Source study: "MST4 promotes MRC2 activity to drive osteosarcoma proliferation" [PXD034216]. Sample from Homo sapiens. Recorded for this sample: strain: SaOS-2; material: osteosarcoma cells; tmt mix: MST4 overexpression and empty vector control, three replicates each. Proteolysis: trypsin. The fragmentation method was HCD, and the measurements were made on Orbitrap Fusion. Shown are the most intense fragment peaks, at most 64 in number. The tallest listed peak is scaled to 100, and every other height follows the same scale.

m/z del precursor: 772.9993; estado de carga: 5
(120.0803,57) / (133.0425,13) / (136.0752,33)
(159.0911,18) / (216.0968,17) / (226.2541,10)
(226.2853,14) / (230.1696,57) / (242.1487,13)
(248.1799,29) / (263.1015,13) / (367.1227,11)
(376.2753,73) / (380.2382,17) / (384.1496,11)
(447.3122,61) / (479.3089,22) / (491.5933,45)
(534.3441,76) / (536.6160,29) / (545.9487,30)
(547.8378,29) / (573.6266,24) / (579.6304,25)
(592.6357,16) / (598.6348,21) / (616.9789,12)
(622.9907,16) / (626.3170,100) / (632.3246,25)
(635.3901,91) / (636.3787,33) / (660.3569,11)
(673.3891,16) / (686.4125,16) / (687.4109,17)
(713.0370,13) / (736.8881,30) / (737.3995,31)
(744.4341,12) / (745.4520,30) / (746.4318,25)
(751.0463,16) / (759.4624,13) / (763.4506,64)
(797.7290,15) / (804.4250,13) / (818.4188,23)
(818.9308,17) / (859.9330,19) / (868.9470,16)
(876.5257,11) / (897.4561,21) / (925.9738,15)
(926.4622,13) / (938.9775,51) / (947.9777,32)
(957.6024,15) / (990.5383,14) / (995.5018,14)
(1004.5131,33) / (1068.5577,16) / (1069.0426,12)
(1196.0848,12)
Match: (tmt)-K(tmt)GDVVHC(cam)W(diox)YTGTLQDGTVFDTNIQTSAK(tmt), probable, 90%
Modifications: a TMT 6/10/11-plex tag on the N-terminus, a TMT 6/10/11-plex tag on K1, carbamidomethylation on C7, dioxidation on W8 and a TMT 6/10/11-plex tag on K28; Chemical formula: C161[13C]12H269N40[15N]3O54S; Monoisotopic mass: 3859.9659 Da; Precursor mass error: -1.5 ppm; Matched intensity: 67%; Backbone bonds with an ion: 17 of 27; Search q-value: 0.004; Precursor neutral mass: 3859.960 Da
Fragment ions:
(120.0803,57) (imm. F) / (133.0425,13) (imm. C(cam)) / (136.0752,33) (imm. Y)
(159.0911,18) (imm. W) / (216.0968,17) (int(TN)) / (226.2541,10) (none)
(226.2853,14) (none) / (230.1696,57) (tag ion) / (242.1487,13) (int(LQ))
(248.1799,29) (none) / (263.1015,13) (int(FD)) / (367.1227,11) (none)
(376.2753,73) (y1) / (380.2382,17) (b3^2) / (384.1496,11) (none)
(447.3122,61) (y2) / (479.3089,22) (b5^2) / (491.5933,45) (b8^3)
(534.3441,76) (y3) / (536.6160,29) (none) / (545.9487,30) (b9^3)
(547.8378,29) (b6^2) / (573.6266,24) (none) / (579.6304,25) (b10^3)
(592.6357,16) (none) / (598.6348,21) (b11^3) / (616.9789,12) (none)
(622.9907,16) (none) / (626.3170,100) (none) / (632.3246,25) (b12^3)
(635.3901,91) (y4) / (636.3787,33) (none) / (660.3569,11) (none)
(673.3891,16) (none) / (686.4125,16) (none) / (687.4109,17) (none)
(713.0370,13) (none) / (736.8881,30) (b8^2) / (737.3995,31) (none)
(744.4341,12) (none) / (745.4520,30) (none) / (746.4318,25) (y5-17)
(751.0463,16) (b15^3) / (759.4624,13) (none) / (763.4506,64) (y5)
(797.7290,15) (none) / (804.4250,13) (none) / (818.4188,23) (b9^2)
(818.9308,17) (none) / (859.9330,19) (b10-18^2) / (868.9470,16) (b10^2)
(876.5257,11) (y6) / (897.4561,21) (b11^2) / (925.9738,15) (none)
(926.4622,13) (none) / (938.9775,51) (b12-18^2) / (947.9777,32) (b12^2)
(957.6024,15) (b5) / (990.5383,14) (none) / (995.5018,14) (b13-18^2)
(1004.5131,33) (b13^2) / (1068.5577,16) (b14^2) / (1069.0426,12) (none)
(1196.0848,12) (b17-18^2)